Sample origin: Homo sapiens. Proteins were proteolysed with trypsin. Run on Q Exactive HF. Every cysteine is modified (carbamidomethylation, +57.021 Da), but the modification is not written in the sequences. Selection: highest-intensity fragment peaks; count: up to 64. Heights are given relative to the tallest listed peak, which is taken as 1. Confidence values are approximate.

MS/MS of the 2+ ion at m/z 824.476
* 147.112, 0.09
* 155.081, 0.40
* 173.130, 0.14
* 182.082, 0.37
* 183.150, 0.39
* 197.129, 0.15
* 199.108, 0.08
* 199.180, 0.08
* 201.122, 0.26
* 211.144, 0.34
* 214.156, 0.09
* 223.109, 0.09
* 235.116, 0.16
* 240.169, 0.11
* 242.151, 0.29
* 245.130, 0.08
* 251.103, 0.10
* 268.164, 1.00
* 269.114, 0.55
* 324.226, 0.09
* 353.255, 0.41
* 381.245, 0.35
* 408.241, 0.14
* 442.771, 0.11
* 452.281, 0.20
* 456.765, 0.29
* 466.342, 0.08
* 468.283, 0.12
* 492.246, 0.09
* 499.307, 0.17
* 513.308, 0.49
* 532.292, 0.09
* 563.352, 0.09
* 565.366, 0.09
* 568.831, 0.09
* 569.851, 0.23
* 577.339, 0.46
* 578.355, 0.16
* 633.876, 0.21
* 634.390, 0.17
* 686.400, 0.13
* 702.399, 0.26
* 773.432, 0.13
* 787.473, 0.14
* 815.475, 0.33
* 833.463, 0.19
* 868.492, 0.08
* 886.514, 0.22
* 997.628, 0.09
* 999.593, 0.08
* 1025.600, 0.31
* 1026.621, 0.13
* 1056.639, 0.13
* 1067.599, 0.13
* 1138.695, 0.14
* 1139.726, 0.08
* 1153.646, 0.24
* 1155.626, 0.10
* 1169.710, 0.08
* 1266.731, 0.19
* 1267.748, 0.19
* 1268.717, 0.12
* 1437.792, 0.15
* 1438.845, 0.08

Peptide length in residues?
Peptide length = 15 residues.

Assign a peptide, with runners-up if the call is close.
{"IPGLLSPHPLLQLSY": "firm, 99%"}

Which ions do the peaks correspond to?
182.082 y1 | 269.114 y2 | 833.463 y7 | 1067.599 y9 | 1437.792 y13 | 211.144 b2 | 268.164 b3 | 381.245 b4 | 815.475 b8 | 408.241 b8^2 | 456.765 b9^2 | 1025.600 b10 | 513.308 b10^2 | 1138.695 b11 | 569.851 b11^2 | 633.876 b12^2 | 251.103 y2-H2O | 492.246 y4-H2O | 563.352 b6-H2O | 183.150 a2 | 240.169 a3 | 353.255 a4 | 155.081 int(PG) | 201.122 int(LS) | 214.156 int(LQ-CO) | 235.116 int(PH) | 242.151 int(LQ) | 324.226 int(PLL) | 452.281 int(PLLQ) | 468.283 int(PGLLS) | 565.366 int(PLLQL) | 686.400 int(PHPLLQ)